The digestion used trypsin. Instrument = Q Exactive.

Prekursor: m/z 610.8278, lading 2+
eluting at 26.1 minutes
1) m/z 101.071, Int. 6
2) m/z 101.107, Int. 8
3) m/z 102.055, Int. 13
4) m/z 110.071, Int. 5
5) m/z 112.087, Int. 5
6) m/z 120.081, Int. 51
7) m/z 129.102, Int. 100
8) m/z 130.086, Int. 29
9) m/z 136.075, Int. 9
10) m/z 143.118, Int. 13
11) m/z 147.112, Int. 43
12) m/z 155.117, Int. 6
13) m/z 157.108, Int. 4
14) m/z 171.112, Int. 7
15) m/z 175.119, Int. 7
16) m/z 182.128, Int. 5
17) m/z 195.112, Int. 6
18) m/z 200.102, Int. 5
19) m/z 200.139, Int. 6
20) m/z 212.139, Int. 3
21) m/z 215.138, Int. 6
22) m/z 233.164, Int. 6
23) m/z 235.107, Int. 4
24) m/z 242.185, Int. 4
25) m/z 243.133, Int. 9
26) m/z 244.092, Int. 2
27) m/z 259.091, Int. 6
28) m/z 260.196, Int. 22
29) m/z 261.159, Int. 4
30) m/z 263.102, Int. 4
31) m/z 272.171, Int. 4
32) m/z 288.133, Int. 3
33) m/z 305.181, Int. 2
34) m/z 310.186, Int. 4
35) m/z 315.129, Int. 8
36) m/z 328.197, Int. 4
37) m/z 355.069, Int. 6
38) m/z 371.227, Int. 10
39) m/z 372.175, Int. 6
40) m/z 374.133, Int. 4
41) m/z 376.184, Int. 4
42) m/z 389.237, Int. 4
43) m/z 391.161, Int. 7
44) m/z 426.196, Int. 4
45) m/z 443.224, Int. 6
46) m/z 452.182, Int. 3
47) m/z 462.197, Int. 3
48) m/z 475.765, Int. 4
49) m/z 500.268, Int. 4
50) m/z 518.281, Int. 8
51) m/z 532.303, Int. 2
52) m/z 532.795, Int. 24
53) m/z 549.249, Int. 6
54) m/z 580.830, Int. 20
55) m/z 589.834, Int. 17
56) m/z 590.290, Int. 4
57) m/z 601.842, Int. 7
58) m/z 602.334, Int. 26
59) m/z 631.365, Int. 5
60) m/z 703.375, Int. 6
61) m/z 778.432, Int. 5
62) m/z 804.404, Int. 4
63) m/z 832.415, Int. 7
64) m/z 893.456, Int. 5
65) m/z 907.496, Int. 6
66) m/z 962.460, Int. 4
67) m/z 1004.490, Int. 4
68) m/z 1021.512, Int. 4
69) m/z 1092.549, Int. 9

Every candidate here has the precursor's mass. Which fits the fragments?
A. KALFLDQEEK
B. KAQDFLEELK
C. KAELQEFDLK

KAQDFLEELK, option B. b and y ions matched: 4 for A, 15 for B and 5 for C.

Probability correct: 99%
Fragment ions: {"y1-H2O": 129.102, "Imm-F": 120.081, "y1": 147.112, "y1-NH3": 130.086, "y2": 260.196, "Imm-E": 102.055, "y3-H2O": 371.227, "y9": 1092.549, "AQD internal": 315.129, "a1": 101.107, "y4": 518.281, "b7": 832.415, "QDF internal": 391.161, "b6": 703.375, "Imm-Q": 101.071, "b4": 443.224, "LEE internal": 372.175, "b2": 200.139, "y7": 893.456, "b2-H2O": 182.128, "y6": 778.432, "y5": 631.365, "y3": 389.237, "y8": 1021.512, "y2-H2O": 242.185, "b3-H2O": 310.186, "DFL internal": 376.184, "y4-H2O": 500.268, "y8-NH3": 1004.490, "b4-NH3": 426.196, "b3": 328.197, "b5": 590.290, "AQDF internal": 462.197}